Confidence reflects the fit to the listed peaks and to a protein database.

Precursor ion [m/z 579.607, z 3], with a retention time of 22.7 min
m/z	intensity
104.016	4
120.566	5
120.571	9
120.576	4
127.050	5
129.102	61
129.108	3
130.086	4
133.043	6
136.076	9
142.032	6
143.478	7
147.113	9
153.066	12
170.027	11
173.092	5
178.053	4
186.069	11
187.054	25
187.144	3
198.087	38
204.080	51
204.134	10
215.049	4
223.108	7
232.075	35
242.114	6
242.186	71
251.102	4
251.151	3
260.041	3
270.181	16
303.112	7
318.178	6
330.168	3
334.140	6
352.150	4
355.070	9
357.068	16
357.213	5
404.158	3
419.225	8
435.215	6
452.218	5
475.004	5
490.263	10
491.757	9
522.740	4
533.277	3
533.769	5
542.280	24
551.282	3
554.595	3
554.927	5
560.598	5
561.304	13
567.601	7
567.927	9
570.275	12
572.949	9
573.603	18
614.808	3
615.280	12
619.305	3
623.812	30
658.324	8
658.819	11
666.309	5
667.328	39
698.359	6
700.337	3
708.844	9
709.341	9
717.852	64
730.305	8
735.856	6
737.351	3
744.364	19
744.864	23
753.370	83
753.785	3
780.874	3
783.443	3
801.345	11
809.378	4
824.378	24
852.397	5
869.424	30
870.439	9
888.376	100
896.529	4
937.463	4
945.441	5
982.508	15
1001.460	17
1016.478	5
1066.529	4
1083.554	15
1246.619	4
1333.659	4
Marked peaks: 753.37 -> y15^2; 717.85 -> y14^2; 129.10 -> y1-H2O; 204.08 -> a2; 667.33 -> y13^2; 232.08 -> b2; 869.42 -> y9; 623.81 -> y12^2; 542.28 -> y11^2; 744.86 -> y15-NH3^2; 744.36 -> y15-H2O^2; 573.60 -> precursor-H2O^3; 982.51 -> y10; 1083.55 -> y11; 561.30 -> y6; 658.82 -> y13-NH3^2; 490.26 -> y5; 204.13 -> y2; 136.08 -> immonium Y; 709.34 -> y14-NH3^2; 491.76 -> y10^2; 147.11 -> y1; 708.84 -> y14-H2O^2; 419.23 -> y4; 658.32 -> y13-H2O^2; 223.11 -> int(SY-CO); 303.11 -> b3; 334.14 -> int(TSY-H2O); 435.22 -> y9^2; 318.18 -> y3; 698.36 -> y7; 173.09 -> int(AT); 852.40 -> y9-NH3; 560.60 -> y16^3; 533.77 -> y11-NH3^2; 130.09 -> y1-NH3; 352.15 -> int(TSY); 1246.62 -> y12; 251.10 -> int(SY); 1333.66 -> y13; 1066.53 -> y11-NH3; 614.81 -> y12-H2O^2; 533.28 -> y11-H2O^2; 404.16 -> b4
Sequences that fit:
1. GC(pam)ATSYTLNGHAATNGK (likely, 75%)
2. other (unlikely, 25%)

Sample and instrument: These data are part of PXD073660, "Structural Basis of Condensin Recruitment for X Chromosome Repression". The biological source of the sample is Caenorhabditis elegans. Conditions of this sample: treatment: BS3 cross-linking; dose: 0.5 mM BS3; extract: in-gel trypsin digest of cross-linked bands. Proteins were proteolysed with trypsin. These spectra were measured on Orbitrap Ascend.